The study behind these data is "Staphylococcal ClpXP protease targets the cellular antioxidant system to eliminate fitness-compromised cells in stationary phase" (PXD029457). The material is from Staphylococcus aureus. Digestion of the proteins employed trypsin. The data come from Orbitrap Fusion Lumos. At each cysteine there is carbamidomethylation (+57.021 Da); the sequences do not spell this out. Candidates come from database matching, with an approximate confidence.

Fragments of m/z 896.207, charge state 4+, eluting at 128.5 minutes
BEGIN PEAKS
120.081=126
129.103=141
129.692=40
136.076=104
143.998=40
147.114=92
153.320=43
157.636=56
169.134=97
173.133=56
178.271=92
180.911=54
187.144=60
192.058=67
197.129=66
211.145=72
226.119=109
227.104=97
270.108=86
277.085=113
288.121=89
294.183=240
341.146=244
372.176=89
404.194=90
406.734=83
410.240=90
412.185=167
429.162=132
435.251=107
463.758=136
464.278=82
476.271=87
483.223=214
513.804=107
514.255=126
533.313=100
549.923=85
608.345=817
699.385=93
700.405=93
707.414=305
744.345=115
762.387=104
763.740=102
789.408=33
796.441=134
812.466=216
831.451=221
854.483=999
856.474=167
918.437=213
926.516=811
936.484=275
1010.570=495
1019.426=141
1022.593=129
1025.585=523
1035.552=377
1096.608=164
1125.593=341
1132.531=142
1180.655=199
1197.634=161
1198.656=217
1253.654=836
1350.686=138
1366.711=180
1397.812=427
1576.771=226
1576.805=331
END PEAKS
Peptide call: LPVVNFAAGGVATPQDAALM(+15.99)M(+15.99)ELGADGVFVGSGIFK
Estimated confidence: 0.90
Mods: oxidation on M20 and oxidation on M21
Calculated monoisotopic mass: 3580.7946 Da
Explained intensity: 56%
Cleavages seen: 13 of 35
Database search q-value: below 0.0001
From protein: Pyridoxal 5'-phosphate synthase subunit PdxS (pdxS, P60797)
Organism: Staphylococcus aureus
Neutral mass: 3580.799 Da
Peak identities:
120.081: imm. F
129.103: y(1)-H2O
147.114: y(1)
169.134: int PV-CO
197.129: int PV
211.145: b(2)
226.119: int PQ
277.085: int M(+15.99)E
294.183: y(2)
341.146: int PQD
404.194: int NFAA
410.240: int PVVN
412.185: int PQDA
483.223: int PQDAA
533.313: y(5)-H2O
608.345: y(6)
707.414: y(7)
812.466: b(8)
854.483: y(8)
926.516: b(10)
1010.570: y(10)
1025.585: b(11)
1096.608: b(12)
1125.593: y(11)
1180.655: b(13)-NH3
1253.654: y(13)